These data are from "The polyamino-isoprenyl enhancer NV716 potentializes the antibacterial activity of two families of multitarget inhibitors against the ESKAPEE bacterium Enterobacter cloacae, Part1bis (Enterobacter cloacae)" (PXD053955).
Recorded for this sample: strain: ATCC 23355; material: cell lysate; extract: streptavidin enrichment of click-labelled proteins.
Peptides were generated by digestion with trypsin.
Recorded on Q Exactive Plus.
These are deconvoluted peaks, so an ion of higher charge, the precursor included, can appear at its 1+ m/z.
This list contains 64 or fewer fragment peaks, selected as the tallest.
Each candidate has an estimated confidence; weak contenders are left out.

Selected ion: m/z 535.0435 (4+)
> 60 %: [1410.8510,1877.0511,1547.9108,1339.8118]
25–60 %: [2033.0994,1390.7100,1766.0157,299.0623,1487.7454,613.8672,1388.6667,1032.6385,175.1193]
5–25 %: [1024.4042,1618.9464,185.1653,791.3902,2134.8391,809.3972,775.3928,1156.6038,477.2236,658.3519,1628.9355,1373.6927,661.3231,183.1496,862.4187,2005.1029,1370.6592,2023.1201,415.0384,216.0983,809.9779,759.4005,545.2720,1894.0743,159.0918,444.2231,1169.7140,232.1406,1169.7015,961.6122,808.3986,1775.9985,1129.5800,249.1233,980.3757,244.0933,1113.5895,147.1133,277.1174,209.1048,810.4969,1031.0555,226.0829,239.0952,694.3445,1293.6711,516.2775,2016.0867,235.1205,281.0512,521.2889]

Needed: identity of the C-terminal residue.
Arginine, written R.

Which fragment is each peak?
175.1193  y1
209.1048  internal-AH
216.0983  a2
226.0829  b2-18
244.0933  b2
613.8672  y11^2
809.9779  y15^2
961.6122  y8
1032.6385  y9
1169.7015  y10
1339.8118  y12
1410.8510  y13
1547.9108  y14
1618.9464  y15
1766.0157  y16
1877.0511  y17-17
1894.0743  y17
2005.1029  y18-18
2023.1201  y18

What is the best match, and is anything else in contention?
NEQFAHALGHALHRPAVLR
Estimated probability: 99%

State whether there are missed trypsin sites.
No missed cleavages.

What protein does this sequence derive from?
Epimerase (TUM16652_16660, A0ABD0BP68), residues 230 to 248; it is shared, with other genes numbering 1.

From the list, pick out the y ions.
y1, y8, y9, y10, y11, y12, y13, y14, y15, y16, y17 and y18.